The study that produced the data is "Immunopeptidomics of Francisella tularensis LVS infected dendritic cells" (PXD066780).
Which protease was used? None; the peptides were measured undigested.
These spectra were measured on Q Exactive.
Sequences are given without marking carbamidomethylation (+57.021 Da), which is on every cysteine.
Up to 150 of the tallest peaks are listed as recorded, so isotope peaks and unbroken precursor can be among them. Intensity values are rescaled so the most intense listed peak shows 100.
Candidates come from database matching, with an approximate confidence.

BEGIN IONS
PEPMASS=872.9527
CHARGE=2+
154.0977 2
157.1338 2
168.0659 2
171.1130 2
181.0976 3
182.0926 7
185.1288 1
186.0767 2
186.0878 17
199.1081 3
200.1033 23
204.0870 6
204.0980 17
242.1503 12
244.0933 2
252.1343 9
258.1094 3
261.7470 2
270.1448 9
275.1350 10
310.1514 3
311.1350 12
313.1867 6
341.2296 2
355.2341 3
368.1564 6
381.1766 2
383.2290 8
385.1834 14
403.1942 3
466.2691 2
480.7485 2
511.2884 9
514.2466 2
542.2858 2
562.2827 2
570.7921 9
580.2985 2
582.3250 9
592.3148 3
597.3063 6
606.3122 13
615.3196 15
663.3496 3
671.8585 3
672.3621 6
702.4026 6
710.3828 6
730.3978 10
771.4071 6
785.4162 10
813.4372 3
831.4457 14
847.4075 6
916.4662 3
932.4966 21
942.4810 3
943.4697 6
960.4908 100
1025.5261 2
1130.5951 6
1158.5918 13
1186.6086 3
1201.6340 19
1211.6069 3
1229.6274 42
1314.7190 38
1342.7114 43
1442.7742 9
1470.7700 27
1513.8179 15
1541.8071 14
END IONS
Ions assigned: 157.1338 a2, 171.1130 internal-PT-CO, 181.0976 internal-PT-H2O, 185.1288 b2, 186.0878 y2-H2O, 199.1081 internal-PT, 200.1033 internal-QA, 204.0980 y2, 242.1503 internal-IQ, 252.1343 internal-PTA-H2O, 258.1094 y3-NH3, 270.1448 internal-PTA, 275.1350 y3, 313.1867 internal-AIQ, 341.2296 b3, 383.2290 internal-PTAI, 385.1834 y4-H2O, 403.1942 y4, 480.7485 b8++, 511.2884 internal-PTAIQ, 570.7921 b10-H2O++, 582.3250 internal-PTAIQA, 606.3122 b11-H2O++, 615.3196 b11++, 663.3496 b12-NH3++, 671.8585 b12++, 702.4026 a6, 730.3978 b6, 771.4071 b14++, 785.4162 y8, 813.4372 b7-H2O, 831.4457 b7, 932.4966 a8, 942.4810 b8-H2O, 943.4697 b8-NH3, 960.4908 b8, 1130.5951 a10, 1158.5918 b10, 1201.6340 a11, 1211.6069 b11-H2O, 1229.6274 b11, 1314.7190 a12, 1342.7114 b12, 1442.7742 a13, 1470.7700 b13, 1513.8179 a14, 1541.8071 b14
Suggested sequence: IARQNFTEPTAIQAQG
ID confidence: 0.99
Formula: C75H121N23O25
Monoisotopic mass: 1743.8904 Da
Precursor mass error: +0.3 ppm
Intensity explained: 87%
Bond coverage: 10 of 15
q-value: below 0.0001